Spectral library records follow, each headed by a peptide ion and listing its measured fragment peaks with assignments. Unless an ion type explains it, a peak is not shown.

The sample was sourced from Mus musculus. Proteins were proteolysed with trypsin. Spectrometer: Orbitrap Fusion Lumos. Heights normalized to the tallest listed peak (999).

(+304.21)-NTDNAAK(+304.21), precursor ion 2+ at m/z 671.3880
305.215 421 whole tag
391.265 143 a1
419.260 537 b1
451.323 747 y1
492.317 78 a2
520.310 200 b2
522.360 594 y2
593.393 361 y3
618.309 66 b3-NH3
635.335 999 b3
662.879 90 precursor-NH3++
690.413 80 y4-NH3
707.440 551 y4
721.385 146 a4
749.378 792 b4
792.423 320 a5
820.416 822 b5
822.464 178 y5
891.451 551 b6
923.520 220 y6
How sure: 99%

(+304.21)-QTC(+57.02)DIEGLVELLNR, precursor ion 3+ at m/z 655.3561
102.056 73 imm. E
112.088 26 imm. R-NH3
143.119 46 internal-GL-CO
158.094 20 y1-NH3
169.061 16 internal-EG-H2O
171.113 17 internal-GL
175.120 155 y1
187.073 40 internal-EG
201.124 135 internal-DI-CO
215.140 38 internal-IE-CO
227.176 20 internal-LL
228.136 23 internal-LN
229.119 91 internal-DI
243.135 52 internal-IE
270.181 18 internal-GLV
272.136 95 y2-NH3
276.066 68 internal-C(+57.02)D
282.147 16 internal-IEG-H2O
289.163 109 y2
300.157 34 internal-IEG
305.216 52 whole tag
377.114 43 internal-TC(+57.02)D
385.222 43 y3-NH3
399.227 32 internal-EGLV
402.248 115 y3
405.281 41 a1
433.276 359 b1
498.306 29 y4-NH3
515.333 201 y4
534.322 179 b2
626.366 41 y5-H2O
627.352 33 y5-NH3
644.375 335 y5
666.353 29 a3
694.352 92 b3
743.444 345 y6
791.364 23 b4-H2O
809.382 999 b4
856.531 76 y7
894.471 20 a5
896.524 21 y8-NH3
913.550 331 y8
922.463 106 b5
1024.581 56 y9-H2O
1042.592 233 y9
1051.505 57 b6
1090.522 17 b7-H2O
1108.529 186 b7
1137.672 16 y10-H2O
1155.688 89 y10
1193.628 16 a8
1221.621 18 b8
How sure: 99%

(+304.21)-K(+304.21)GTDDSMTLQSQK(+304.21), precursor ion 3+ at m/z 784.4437
305.217 425 whole tag
451.322 719 y1
563.327 359 b5++
579.375 356 y2
606.842 350 b6++
666.409 999 y3
672.365 592 b7++
713.885 554 b8-H2O++
722.891 640 b8++
777.447 264 y4-NH3
794.467 326 y4
1125.652 287 b5
How sure: 99%